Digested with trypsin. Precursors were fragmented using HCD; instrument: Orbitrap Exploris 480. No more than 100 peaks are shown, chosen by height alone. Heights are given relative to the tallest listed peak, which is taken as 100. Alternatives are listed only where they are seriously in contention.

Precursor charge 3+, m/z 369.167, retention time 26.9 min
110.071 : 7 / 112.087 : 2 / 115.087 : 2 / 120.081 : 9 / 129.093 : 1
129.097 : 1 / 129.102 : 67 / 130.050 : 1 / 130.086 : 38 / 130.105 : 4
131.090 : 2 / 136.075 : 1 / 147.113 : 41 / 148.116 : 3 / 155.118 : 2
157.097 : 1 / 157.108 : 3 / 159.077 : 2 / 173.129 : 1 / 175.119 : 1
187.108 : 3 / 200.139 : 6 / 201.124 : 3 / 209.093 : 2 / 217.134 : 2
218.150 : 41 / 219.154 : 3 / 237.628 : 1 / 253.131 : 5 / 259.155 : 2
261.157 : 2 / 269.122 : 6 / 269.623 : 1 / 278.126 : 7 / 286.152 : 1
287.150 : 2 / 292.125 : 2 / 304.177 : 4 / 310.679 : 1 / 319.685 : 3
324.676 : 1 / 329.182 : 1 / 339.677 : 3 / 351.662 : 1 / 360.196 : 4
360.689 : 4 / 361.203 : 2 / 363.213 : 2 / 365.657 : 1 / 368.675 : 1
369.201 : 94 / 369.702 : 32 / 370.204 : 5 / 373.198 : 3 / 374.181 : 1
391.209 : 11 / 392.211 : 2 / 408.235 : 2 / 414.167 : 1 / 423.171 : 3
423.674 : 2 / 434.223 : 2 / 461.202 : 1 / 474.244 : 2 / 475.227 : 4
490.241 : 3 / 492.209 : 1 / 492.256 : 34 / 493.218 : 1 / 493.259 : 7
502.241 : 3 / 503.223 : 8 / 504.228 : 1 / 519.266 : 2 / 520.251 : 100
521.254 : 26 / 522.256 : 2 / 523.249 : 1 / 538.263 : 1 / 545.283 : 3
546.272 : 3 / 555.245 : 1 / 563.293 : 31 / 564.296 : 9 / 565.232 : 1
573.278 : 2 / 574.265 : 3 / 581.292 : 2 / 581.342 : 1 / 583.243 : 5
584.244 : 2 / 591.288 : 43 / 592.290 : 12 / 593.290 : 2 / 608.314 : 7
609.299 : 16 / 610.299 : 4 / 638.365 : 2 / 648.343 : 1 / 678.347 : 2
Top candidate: ERC(cam)HFN(deam)NK
Certainty: 0.55
Other contenders: ERC(cam)HFNN(deam)K (prob. 0.35)
Neutral mass: 1104.479 Da
Annotation under the best match: [(110.071, "imm(H)"), (112.087, "imm(R-NH3)"), (120.081, "imm(F)"), (129.102, "y1-H2O"), (130.086, "y1-NH3"), (130.105, "y1-H2O isotope"), (131.090, "y1-NH3 isotope"), (147.113, "y1"), (148.116, "y1 isotope"), (261.157, "y2"), (269.122, "b2-NH3"), (286.152, "b2"), (292.125, "b4 2+"), (365.657, "b5 2+"), (414.167, "b6-H2O 2+"), (423.171, "b6 2+"), (423.674, "b6 2+ isotope"), (523.249, "y4"), (555.245, "a4"), (565.232, "b4-H2O"), (583.243, "b4"), (584.244, "b4 isotope")]